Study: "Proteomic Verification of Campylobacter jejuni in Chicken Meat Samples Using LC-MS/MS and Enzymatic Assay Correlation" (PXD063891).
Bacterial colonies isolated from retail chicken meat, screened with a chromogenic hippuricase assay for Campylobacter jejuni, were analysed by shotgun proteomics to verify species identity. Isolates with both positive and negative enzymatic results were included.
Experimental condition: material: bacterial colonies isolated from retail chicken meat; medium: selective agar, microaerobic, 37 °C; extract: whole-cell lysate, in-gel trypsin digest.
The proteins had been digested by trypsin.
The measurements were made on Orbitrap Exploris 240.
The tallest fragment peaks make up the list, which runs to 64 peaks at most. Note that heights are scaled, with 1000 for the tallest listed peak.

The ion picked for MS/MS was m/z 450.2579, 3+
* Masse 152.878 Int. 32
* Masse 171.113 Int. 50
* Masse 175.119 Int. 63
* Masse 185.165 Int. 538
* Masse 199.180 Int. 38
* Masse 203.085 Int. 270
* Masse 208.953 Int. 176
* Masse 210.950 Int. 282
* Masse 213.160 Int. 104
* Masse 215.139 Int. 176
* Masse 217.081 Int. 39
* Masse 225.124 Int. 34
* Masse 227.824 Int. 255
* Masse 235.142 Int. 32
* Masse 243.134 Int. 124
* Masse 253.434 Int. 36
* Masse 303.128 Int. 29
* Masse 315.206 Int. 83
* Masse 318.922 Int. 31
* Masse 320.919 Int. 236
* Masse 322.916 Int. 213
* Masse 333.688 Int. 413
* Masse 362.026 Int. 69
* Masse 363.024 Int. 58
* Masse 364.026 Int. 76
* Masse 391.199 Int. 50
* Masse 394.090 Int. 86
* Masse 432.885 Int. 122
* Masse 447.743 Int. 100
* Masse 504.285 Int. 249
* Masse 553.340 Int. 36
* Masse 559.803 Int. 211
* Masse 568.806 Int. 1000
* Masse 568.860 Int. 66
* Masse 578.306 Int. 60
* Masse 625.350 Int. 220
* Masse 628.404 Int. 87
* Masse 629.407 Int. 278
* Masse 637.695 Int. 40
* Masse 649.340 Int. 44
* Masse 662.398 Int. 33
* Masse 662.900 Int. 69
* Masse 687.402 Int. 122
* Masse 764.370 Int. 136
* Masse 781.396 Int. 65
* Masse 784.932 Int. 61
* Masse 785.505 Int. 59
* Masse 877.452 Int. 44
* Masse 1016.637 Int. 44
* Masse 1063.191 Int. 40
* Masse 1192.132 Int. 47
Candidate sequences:
- VIELIDAYRTR (confident, 99%)
Monoisotopic mass: 1347.7510 Da; Bond coverage: 7 of 10
Peaks accounted for:
| m/z | ion |
|---|---|
| 175.119 | y1 |
| 333.688 | y5(2+) |
| 781.396 | y6 |
| 391.199 | y6(2+) |
| 447.743 | y7(2+) |
| 504.285 | y8(2+) |
| 568.806 | y9(2+) |
| 625.350 | y10(2+) |
| 213.160 | b2 |
| 578.306 | y4-17 |
| 649.340 | y5-17 |
| 764.370 | y6-17 |
| 877.452 | y7-17 |
| 559.803 | y9-18(2+) |
| 185.165 | a2 |
| 215.139 | int(IE-28) |
| 225.124 | int(IE-18) |
| 243.134 | int(IE) |